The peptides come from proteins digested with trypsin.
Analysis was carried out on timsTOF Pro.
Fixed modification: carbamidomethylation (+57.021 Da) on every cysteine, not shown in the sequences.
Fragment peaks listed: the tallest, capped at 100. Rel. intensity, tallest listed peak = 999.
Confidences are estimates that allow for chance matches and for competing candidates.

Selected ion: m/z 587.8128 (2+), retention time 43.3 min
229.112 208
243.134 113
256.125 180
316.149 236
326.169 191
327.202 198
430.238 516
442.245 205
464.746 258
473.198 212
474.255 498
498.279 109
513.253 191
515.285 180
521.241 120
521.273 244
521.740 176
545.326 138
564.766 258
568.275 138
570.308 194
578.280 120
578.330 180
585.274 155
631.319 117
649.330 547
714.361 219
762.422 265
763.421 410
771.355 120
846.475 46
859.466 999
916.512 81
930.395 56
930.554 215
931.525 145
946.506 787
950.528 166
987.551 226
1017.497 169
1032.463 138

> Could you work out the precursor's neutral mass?
1173.611 Da, from (m/z − 1.00728) × 2.

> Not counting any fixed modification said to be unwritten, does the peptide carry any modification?
No, nothing to report.

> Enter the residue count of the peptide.
11 residues long.

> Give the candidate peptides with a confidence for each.
DLSPLAGMDKK
Est. probability: 0.99

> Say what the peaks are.
316.149,b3
430.238,y8 2+
464.746,y9-H2O 2+
521.273,y4
631.319,y6-H2O
649.330,y6
762.422,y7
859.466,y8
946.506,y9